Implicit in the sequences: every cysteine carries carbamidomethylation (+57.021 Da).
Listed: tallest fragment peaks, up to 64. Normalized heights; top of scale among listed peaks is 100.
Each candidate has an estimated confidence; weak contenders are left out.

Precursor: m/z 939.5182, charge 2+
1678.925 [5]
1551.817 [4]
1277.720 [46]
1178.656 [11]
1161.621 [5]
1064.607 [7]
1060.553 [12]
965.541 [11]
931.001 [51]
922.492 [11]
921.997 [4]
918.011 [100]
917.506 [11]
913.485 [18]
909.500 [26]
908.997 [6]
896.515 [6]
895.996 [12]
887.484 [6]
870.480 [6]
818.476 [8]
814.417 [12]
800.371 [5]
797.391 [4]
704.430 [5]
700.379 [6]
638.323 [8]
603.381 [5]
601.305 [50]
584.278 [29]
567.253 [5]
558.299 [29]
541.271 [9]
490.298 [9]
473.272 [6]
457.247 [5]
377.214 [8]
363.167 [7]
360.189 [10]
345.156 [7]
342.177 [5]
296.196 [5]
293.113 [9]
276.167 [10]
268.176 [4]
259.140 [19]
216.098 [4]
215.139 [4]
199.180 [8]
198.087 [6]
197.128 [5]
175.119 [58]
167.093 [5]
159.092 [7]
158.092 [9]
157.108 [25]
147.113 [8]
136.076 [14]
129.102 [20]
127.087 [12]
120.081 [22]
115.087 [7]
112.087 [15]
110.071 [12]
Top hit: [Carbamyl]-RKGTDVNVFNTILTTR
How sure: firm, 99%
Mods: carbamylation on the N-terminus; Molecular formula: C80H136N26O26; Theoretical neutral mass: 1877.0119 Da; Precursor error: +5.3 ppm; Bonds covered: 12 of 15; Species: Homo sapiens; Residues the ladder does not order: K2-D5
Interpreted peaks: 112.087 (immonium R-NH3), 120.081 (immonium F), 157.108 (y1-H2O), 158.092 (y1-NH3), 175.119 (y1), 197.128 (int. TI-H2O), 198.087 (int. NT-H2O), 215.139 (int. TI), 216.098 (int. NT), 259.140 (y2-NH3), 276.167 (y2), 345.156 (int. FNT-H2O), 360.189 (y3-NH3), 363.167 (int. FNT), 377.214 (y3), 457.247 (b8²⁺), 473.272 (y4-NH3), 490.298 (y4), 584.278 (b5-NH3), 601.305 (b5), 603.381 (y5), 638.323 (b11²⁺), 700.379 (b6), 704.430 (y6), 797.391 (b7-NH3), 814.417 (b7), 818.476 (y7), 913.485 (b8), 931.001 (precursor-NH3²⁺), 965.541 (y8), 1060.553 (b9), 1064.607 (y9), 1161.621 (y10-NH3), 1178.656 (y10), 1277.720 (y11), 1678.925 (y15)

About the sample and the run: The biological source of the sample is Homo sapiens. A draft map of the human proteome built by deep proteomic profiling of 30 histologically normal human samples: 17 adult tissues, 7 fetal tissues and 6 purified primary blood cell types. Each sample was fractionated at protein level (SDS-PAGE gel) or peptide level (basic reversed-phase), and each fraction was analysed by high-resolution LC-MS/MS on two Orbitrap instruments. Experimental condition: clinical group: histologically normal; time: adult; material: CD4+ T cells; extract: SDS-PAGE gel protein fractionation; method: gel fractionation, LTQ Orbitrap Velos; fraction: 20. For digestion, trypsin was used. Peptides were fragmented with HCD.